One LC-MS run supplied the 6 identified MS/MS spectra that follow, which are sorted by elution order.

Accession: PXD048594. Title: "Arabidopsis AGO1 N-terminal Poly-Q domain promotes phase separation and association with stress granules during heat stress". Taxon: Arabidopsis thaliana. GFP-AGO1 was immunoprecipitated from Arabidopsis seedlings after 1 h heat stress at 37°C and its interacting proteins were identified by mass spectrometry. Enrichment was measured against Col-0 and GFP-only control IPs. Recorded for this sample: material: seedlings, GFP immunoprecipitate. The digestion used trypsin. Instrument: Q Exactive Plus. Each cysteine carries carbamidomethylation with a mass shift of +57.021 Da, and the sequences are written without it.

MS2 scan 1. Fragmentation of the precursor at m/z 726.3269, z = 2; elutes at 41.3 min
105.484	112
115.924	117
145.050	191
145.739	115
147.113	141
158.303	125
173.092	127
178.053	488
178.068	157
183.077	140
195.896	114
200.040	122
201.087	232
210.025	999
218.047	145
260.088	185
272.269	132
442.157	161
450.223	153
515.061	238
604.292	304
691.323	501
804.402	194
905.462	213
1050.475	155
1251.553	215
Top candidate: EASDGSTLSPDSASK
Posterior probability: 90%
Lower-ranked matches: none close
PTMs: none | Formula: C57H94N16O28 | Share of listed intensity explained: 42% | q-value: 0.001 | Precursor neutral mass: 1450.639 Da
Ion assignments:
105.484	112	?
115.924	117	?
145.050	191	?
145.739	115	?
147.113	141	y1
158.303	125	?
173.092	127	a2
178.053	488	?
178.068	157	?
183.077	140	b2-18
195.896	114	?
200.040	122	?
201.087	232	b2
210.025	999	?
218.047	145	?
260.088	185	SDG internal
272.269	132	?
442.157	161	b5-18
450.223	153	?
515.061	238	?
604.292	304	y6
691.323	501	y7
804.402	194	y8
905.462	213	y9
1050.475	155	?
1251.553	215	y13

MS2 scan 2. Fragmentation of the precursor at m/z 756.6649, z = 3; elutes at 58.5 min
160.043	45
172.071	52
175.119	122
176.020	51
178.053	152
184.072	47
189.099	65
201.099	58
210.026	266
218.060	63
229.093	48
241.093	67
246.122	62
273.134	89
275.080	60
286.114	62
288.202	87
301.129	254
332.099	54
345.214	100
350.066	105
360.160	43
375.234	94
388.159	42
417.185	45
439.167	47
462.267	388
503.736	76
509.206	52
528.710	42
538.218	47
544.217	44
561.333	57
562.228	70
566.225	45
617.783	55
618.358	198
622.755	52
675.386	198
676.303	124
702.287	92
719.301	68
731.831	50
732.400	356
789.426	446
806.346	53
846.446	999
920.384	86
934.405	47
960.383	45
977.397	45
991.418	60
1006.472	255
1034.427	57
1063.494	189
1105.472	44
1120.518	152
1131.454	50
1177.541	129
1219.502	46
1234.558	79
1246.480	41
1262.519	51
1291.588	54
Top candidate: HYSSSRSGGGGGGGGCGGGGGVSSLR via the M+1 peak
Posterior probability: 90%
Lower-ranked matches: none close
PTMs: only the fixed ones | Formula: C87H139N35O35S | Share of listed intensity explained: 69% | Precursor neutral mass: 2266.973 Da (M+1 peak)
Ion assignments:
160.043	45	?
172.071	52	GGG internal
175.119	122	y1
176.020	51	?
178.053	152	?
184.072	47	?
189.099	65	?
201.099	58	?
210.026	266	?
218.060	63	GC internal
229.093	48	b4-18^2
241.093	67	?
246.122	62	?
273.134	89	a2
275.080	60	GGC internal
286.114	62	?
288.202	87	y2
301.129	254	b2
332.099	54	?
345.214	100	?
350.066	105	?
360.160	43	a3
375.234	94	y3
388.159	42	b3
417.185	45	?
439.167	47	?
462.267	388	y4
503.736	76	y11^2
509.206	52	?
528.710	42	?
538.218	47	?
544.217	44	b5-18
561.333	57	y5
562.228	70	b5
566.225	45	?
617.783	55	y15^2
618.358	198	y6
622.755	52	b15-17^2
675.386	198	y7
676.303	124	?
702.287	92	b16-18^2
719.301	68	?
731.831	50	y19^2
732.400	356	y8
789.426	446	y9
806.346	53	?
846.446	999	y10
920.384	86	?
934.405	47	?
960.383	45	?
977.397	45	?
991.418	60	?
1006.472	255	y11
1034.427	57	?
1063.494	189	y12
1105.472	44	?
1120.518	152	y13
1131.454	50	?
1177.541	129	y14
1219.502	46	?
1234.558	79	y15
1246.480	41	?
1262.519	51	?
1291.588	54	y16

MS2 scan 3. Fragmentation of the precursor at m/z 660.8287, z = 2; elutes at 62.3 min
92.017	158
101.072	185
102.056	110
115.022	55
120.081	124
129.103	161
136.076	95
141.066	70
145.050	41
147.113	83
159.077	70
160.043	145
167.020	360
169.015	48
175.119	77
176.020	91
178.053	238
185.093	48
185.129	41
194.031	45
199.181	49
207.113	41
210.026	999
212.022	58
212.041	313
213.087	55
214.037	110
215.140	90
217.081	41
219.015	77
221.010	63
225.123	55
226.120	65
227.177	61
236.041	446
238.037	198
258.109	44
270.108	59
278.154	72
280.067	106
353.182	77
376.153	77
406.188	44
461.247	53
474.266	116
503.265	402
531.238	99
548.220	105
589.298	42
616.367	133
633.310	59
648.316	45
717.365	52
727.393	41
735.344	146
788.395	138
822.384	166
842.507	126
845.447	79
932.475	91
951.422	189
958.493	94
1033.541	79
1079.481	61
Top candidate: ASETSTQLPQMK
Posterior probability: 90%
Lower-ranked matches: none close
PTMs: none | Formula: C54H93N15O21S | Share of listed intensity explained: 17% | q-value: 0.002 | Precursor neutral mass: 1319.643 Da
Ion assignments:
92.017	158	?
101.072	185	immonium Q
102.056	110	immonium E
115.022	55	?
120.081	124	?
129.103	161	y1-18
136.076	95	?
141.066	70	b2-18
145.050	41	?
147.113	83	y1
159.077	70	b2
160.043	145	?
167.020	360	?
169.015	48	?
175.119	77	?
176.020	91	?
178.053	238	?
185.093	48	?
185.129	41	?
194.031	45	?
199.181	49	?
207.113	41	?
210.026	999	?
212.022	58	?
212.041	313	?
213.087	55	?
214.037	110	?
215.140	90	?
217.081	41	?
219.015	77	?
221.010	63	?
225.123	55	?
226.120	65	?
227.177	61	?
236.041	446	?
238.037	198	?
258.109	44	?
270.108	59	b3-18
278.154	72	y2
280.067	106	?
353.182	77	?
376.153	77	?
406.188	44	?
461.247	53	?
474.266	116	?
503.265	402	y4
531.238	99	?
548.220	105	?
589.298	42	?
616.367	133	?
633.310	59	?
648.316	45	?
717.365	52	?
727.393	41	?
735.344	146	?
788.395	138	?
822.384	166	?
842.507	126	?
845.447	79	?
932.475	91	?
951.422	189	?
958.493	94	?
1033.541	79	y9
1079.481	61	?

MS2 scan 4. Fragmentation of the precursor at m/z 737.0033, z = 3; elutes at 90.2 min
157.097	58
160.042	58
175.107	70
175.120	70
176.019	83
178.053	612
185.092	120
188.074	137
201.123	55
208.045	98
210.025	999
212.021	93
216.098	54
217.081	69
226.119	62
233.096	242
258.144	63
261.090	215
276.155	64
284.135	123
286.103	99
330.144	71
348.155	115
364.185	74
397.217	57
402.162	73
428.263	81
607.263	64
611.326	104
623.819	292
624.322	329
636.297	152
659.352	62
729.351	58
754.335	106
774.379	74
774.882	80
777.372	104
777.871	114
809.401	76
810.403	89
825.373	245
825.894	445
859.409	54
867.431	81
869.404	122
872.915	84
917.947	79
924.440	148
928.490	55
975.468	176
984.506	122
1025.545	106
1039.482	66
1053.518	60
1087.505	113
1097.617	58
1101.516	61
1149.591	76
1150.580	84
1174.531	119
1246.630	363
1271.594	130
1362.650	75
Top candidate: MEDTNASVDPPKDGFTDLEK
Posterior probability: 90%
Lower-ranked matches: none close
PTMs: none | Formula: C93H145N23O37S | Share of listed intensity explained: 24% | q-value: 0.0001 | Precursor neutral mass: 2207.988 Da
Ion assignments:
157.097	58	?
160.042	58	?
175.107	70	?
175.120	70	?
176.019	83	?
178.053	612	?
185.092	120	?
188.074	137	?
201.123	55	?
208.045	98	?
210.025	999	?
212.021	93	?
216.098	54	?
217.081	69	?
226.119	62	?
233.096	242	a2
258.144	63	y2-18
261.090	215	b2
276.155	64	y2
284.135	123	?
286.103	99	?
330.144	71	?
348.155	115	?
364.185	74	?
397.217	57	?
402.162	73	?
428.263	81	?
607.263	64	?
611.326	104	?
623.819	292	y11^2
624.322	329	y11^2 13C
636.297	152	?
659.352	62	?
729.351	58	?
754.335	106	?
774.379	74	y14^2
774.882	80	y14^2 13C
777.372	104	?
777.871	114	?
809.401	76	y7
810.403	89	?
825.373	245	?
825.894	445	?
859.409	54	?
867.431	81	?
869.404	122	?
872.915	84	?
917.947	79	?
924.440	148	y8
928.490	55	?
975.468	176	?
984.506	122	?
1025.545	106	?
1039.482	66	y19^2
1053.518	60	?
1087.505	113	?
1097.617	58	?
1101.516	61	?
1149.591	76	y10
1150.580	84	?
1174.531	119	?
1246.630	363	y11
1271.594	130	?
1362.650	75	?

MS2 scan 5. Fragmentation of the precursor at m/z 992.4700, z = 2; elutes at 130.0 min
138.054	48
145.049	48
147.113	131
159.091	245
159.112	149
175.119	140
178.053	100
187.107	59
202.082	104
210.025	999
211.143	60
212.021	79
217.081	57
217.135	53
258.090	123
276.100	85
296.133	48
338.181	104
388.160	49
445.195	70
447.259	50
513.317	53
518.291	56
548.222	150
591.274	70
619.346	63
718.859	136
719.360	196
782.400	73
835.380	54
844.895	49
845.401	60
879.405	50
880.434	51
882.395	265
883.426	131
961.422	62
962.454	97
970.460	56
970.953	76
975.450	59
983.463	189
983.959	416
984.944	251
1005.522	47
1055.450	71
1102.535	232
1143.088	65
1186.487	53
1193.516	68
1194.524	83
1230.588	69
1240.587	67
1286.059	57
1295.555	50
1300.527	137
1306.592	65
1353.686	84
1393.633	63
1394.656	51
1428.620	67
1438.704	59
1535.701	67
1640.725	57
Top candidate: GTHHDIIGRDQYPMMGR
Posterior probability: 90%
Lower-ranked matches: none close
PTMs: none | Formula: C83H130N28O25S2 | Share of listed intensity explained: 33% | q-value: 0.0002 | Precursor neutral mass: 1982.925 Da
Ion assignments:
138.054	48	?
145.049	48	?
147.113	131	?
159.091	245	?
159.112	149	?
175.119	140	y1
178.053	100	?
187.107	59	?
202.082	104	?
210.025	999	?
211.143	60	?
212.021	79	?
217.081	57	?
217.135	53	?
258.090	123	?
276.100	85	?
296.133	48	b3
338.181	104	?
388.160	49	?
445.195	70	?
447.259	50	?
513.317	53	?
518.291	56	?
548.222	150	b5
591.274	70	y5
619.346	63	?
718.859	136	y12^2
719.360	196	y12^2 13C
782.400	73	?
835.380	54	?
844.895	49	y14^2
845.401	60	y14^2 13C
879.405	50	?
880.434	51	?
882.395	265	y7
883.426	131	?
961.422	62	?
962.454	97	?
970.460	56	?
970.953	76	?
975.450	59	?
983.463	189	prec-18^2
983.959	416	prec-17^2
984.944	251	?
1005.522	47	?
1055.450	71	?
1102.535	232	b10
1143.088	65	?
1186.487	53	?
1193.516	68	y10-17
1194.524	83	y10-17 13C
1230.588	69	b11
1240.587	67	?
1286.059	57	?
1295.555	50	?
1300.527	137	?
1306.592	65	y11-17
1353.686	84	?
1393.633	63	b12
1394.656	51	?
1428.620	67	?
1438.704	59	?
1535.701	67	?
1640.725	57	?

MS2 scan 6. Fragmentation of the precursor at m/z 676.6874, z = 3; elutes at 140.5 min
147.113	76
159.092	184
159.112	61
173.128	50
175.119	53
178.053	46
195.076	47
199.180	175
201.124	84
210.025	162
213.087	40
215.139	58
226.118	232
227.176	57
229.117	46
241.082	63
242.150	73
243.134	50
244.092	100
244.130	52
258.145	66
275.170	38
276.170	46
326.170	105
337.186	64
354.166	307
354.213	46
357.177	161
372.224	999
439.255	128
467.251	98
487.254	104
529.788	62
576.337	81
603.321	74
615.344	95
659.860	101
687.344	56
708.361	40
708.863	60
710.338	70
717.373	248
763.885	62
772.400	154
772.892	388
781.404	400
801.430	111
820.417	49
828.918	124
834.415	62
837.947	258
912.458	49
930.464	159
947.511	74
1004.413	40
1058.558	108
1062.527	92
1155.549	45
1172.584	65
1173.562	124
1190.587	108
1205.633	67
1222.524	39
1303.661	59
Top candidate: [Gln->pyro-Glu]-QELIQDLFKEWKDPQK
Posterior probability: 99%
Lower-ranked matches: none close
PTMs: cyclisation to pyroglutamate on the N-terminus | Formula: C94H142N22O28 | Share of listed intensity explained: 80% | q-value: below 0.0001 | Precursor neutral mass: 2027.040 Da
Ion assignments:
147.113	76	y1
159.092	184	immonium W
159.112	61	?
173.128	50	?
175.119	53	?
178.053	46	?
195.076	47	?
199.180	175	LI-28 internal
201.124	84	DL-28 internal
210.025	162	?
213.087	40	a2
215.139	58	EL-28 internal
226.118	232	PQ internal
227.176	57	LI internal
229.117	46	DL internal
241.082	63	b2
242.150	73	IQ internal
243.134	50	EL internal
244.092	100	QD internal
244.130	52	y4^2
258.145	66	y2-17
275.170	38	y2
276.170	46	FK internal
326.170	105	a3
337.186	64	?
354.166	307	b3
354.213	46	y3-18
357.177	161	IQD internal
372.224	999	y3
439.255	128	a4
467.251	98	b4
487.254	104	y4
529.788	62	y8^2
576.337	81	?
603.321	74	y9^2
615.344	95	y5
659.860	101	y10^2
687.344	56	?
708.361	40	?
708.863	60	y11-17^2
710.338	70	b6
717.373	248	y11^2
763.885	62	?
772.400	154	y12-18^2
772.892	388	y12-17^2
781.404	400	y12^2
801.430	111	y6
820.417	49	?
828.918	124	b13^2
834.415	62	?
837.947	258	y13^2
912.458	49	y7-18
930.464	159	y7
947.511	74	?
1004.413	40	?
1058.558	108	y8
1062.527	92	?
1155.549	45	?
1172.584	65	?
1173.562	124	?
1190.587	108	?
1205.633	67	y9
1222.524	39	?
1303.661	59	?